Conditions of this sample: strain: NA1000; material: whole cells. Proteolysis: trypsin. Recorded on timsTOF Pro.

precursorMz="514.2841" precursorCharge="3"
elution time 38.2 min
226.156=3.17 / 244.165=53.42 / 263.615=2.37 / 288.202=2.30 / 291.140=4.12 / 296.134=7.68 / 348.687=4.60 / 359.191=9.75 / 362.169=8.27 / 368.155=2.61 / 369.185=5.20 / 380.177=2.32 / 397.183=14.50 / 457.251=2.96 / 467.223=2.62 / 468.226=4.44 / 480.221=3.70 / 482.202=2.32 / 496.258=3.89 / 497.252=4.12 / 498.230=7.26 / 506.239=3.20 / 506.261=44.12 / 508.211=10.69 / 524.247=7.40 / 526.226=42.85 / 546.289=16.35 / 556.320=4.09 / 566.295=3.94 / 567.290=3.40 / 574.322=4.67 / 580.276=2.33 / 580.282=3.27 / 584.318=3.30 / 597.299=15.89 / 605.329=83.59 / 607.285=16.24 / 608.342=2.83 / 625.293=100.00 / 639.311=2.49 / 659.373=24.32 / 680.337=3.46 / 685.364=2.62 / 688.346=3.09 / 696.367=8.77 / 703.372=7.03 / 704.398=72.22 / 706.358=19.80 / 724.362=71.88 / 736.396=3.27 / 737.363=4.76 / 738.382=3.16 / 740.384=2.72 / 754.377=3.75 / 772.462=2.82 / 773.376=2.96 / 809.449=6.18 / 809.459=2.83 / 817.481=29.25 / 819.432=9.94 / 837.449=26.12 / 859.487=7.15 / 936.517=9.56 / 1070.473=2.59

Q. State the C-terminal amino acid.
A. Lysine, i.e. K.

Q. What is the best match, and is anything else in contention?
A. TGHTEVVLVVFDPK, very high, 99%

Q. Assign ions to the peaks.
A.
b6+	625.293
y5+	605.329
y6+	704.398
b7+	724.362
y2+	244.165
y4+	506.261
b5+	526.226
y7+	817.481
b8+	837.449
b7-H2O+	706.358
b6-H2O+	607.285
a6+	597.299
b4+	397.183
b5-H2O+	508.211
b8-H2O+	819.432
y3+	359.191
b9+	936.517
a7+	696.367
int VFD	362.169
b3+	296.134
a5+	498.230
a8+	809.449
a4+	369.185
y2-H2O+	226.156
int HTEV	467.223
int HTE	368.155
b5++	263.615

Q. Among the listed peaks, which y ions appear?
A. y2, y3, y4, y5, y6 and y7.

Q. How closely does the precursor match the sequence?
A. The calculated value is m/z 514.2838, and the resulting error is +0.5 ppm.